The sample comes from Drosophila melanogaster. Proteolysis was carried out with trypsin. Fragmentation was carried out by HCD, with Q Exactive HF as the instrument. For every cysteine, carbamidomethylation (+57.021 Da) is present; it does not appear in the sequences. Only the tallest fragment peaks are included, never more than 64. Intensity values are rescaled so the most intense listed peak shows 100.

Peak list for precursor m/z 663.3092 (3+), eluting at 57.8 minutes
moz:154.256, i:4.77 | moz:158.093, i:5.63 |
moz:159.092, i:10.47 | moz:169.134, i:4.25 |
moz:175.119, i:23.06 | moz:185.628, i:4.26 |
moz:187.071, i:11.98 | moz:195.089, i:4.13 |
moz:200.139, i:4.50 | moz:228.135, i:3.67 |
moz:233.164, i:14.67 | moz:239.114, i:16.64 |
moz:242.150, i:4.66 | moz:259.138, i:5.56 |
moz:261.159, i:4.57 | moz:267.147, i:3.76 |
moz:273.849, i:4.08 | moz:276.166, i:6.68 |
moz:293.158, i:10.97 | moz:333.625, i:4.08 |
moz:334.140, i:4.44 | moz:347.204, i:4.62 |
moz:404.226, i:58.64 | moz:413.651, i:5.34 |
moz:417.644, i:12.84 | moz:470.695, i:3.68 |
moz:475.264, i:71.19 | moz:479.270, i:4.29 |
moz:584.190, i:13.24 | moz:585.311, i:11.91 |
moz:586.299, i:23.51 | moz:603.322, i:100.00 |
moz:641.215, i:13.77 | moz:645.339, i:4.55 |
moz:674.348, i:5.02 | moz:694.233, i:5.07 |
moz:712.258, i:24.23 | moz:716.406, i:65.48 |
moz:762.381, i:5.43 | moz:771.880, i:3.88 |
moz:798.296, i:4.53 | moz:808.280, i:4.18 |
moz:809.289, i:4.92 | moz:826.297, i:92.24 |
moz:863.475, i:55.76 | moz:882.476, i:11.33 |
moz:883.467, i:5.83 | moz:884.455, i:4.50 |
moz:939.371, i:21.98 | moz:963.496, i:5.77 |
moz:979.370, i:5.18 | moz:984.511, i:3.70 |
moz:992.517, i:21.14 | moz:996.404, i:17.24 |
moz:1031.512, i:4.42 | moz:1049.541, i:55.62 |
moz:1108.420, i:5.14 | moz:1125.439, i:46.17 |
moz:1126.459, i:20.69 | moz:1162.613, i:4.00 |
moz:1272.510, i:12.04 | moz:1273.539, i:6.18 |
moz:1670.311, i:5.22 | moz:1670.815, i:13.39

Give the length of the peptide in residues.
19 residues long.

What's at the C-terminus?
Arginine (R)

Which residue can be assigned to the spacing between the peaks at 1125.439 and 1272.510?
Observed 147.071, residue mass 147.068, matched to phenylalanine (F).

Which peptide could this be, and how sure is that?
1. THDDDGANLGEFLQAGATR (very strong, 99%)

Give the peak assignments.
y6 603.322 | b8 826.297 | y5 475.264 | y7 716.406 | y4 404.226 | y8 863.475 | y10 1049.541 | b11 1125.439 | b7 712.258 | y6-NH3 586.299 | y1 175.119 | b9 939.371 | y9 992.517 | b10 996.404 | b2 239.114 | FL-CO internal 233.164 | b6 641.215 | b5 584.190 | b12 1272.510 | GE internal 187.071 | y6-H2O 585.311 | y6-H2O^2 293.158 | y2 276.166 | y1-NH3 158.093 | y2-NH3 259.138 | b8^2 413.651 | b10-NH3 979.370 | b11-NH3 1108.420 | b7-H2O 694.233 | y13^2 674.348 | LQ internal 242.150 | y3 347.204 | FL internal 261.159 | NL-CO internal 200.139 | GEF internal 334.140 | y10-H2O 1031.512 | b8-H2O 808.280 | y11 1162.613 | NL internal 228.135

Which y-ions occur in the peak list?
y1, y2, y3, y4, y5, y6, y7, y8, y9, y10, y11 and y13.